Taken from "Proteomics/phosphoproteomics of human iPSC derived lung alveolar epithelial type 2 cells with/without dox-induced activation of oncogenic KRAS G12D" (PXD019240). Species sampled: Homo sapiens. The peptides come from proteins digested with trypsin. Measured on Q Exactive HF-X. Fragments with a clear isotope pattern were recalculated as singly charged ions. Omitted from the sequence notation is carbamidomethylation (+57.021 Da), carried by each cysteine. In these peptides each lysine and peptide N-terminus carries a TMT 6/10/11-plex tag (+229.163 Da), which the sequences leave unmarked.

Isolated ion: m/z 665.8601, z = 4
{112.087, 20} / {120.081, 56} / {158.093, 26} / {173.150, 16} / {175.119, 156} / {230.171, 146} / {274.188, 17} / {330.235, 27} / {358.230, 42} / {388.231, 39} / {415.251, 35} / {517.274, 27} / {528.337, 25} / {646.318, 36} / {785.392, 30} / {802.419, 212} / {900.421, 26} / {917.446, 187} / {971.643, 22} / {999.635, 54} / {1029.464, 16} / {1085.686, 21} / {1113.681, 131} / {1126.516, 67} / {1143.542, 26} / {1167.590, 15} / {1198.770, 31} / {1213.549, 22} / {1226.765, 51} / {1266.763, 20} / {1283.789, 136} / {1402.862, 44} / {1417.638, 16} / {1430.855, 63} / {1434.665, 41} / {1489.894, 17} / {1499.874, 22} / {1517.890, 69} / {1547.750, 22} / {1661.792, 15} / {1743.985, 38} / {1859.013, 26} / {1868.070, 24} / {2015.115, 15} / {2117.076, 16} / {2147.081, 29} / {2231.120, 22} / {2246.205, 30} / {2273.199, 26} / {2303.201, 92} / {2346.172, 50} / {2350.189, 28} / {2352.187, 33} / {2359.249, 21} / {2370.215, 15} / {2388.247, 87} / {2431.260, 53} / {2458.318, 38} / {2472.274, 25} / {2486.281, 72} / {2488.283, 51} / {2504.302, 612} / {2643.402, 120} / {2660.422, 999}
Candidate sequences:
1. QGLNKNLGFSPEDREENVR: 0.99
PTMs: only the fixed ones; Formula: C108[13C]8H188N32[15N]2O37; Calculated monoisotopic mass: 2659.4084 Da; Matched intensity: 71%; Cleavages seen: 16 of 18; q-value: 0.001; Protein: Bifunctional 3'-phosphoadenosine 5'-phosphosulfate synthase 1 (PAPSS1, O43252); Location: 93-111; Protein's organism: Homo sapiens; Observed mass: 2659.411 Da; Order not fixed by the main ion series: N4-K5, P11-E12
Ion assignments:
{112.087, 20} immonium R-NH3 / {120.081, 56} immonium F / {158.093, 26} y1-NH3 / {173.150, 16} none / {175.119, 156} y1 / {230.171, 146} cleaved tag / {274.188, 17} y2 / {330.235, 27} a1 / {358.230, 42} b1 / {388.231, 39} y3 / {415.251, 35} b2 / {517.274, 27} y4 / {528.337, 25} b3 / {646.318, 36} y5 / {785.392, 30} y6-NH3 / {802.419, 212} y6 / {900.421, 26} y7-NH3 / {917.446, 187} y7 / {971.643, 22} a5 / {999.635, 54} b5 / {1029.464, 16} y8-NH3 / {1085.686, 21} a6 / {1113.681, 131} b6 / {1126.516, 67} y9-NH3 / {1143.542, 26} y9 / {1167.590, 15} none / {1198.770, 31} a7 / {1213.549, 22} y10-NH3 / {1226.765, 51} b7 / {1266.763, 20} b8-NH3 / {1283.789, 136} b8 / {1402.862, 44} a9 / {1417.638, 16} y12-NH3 / {1430.855, 63} b9 / {1434.665, 41} y12 / {1489.894, 17} a10 / {1499.874, 22} b10-H2O / {1517.890, 69} b10 / {1547.750, 22} y13 / {1661.792, 15} y14 / {1743.985, 38} b12 / {1859.013, 26} b13 / {1868.070, 24} none / {2015.115, 15} b14 / {2117.076, 16} none / {2147.081, 29} none / {2231.120, 22} none / {2246.205, 30} none / {2273.199, 26} b16 / {2303.201, 92} y18 / {2346.172, 50} none / {2350.189, 28} none / {2352.187, 33} none / {2359.249, 21} none / {2370.215, 15} b17-NH3 / {2388.247, 87} none / {2431.260, 53} none / {2458.318, 38} none / {2472.274, 25} none / {2486.281, 72} none / {2488.283, 51} none / {2504.302, 612} none / {2643.402, 120} none / {2660.422, 999} precursor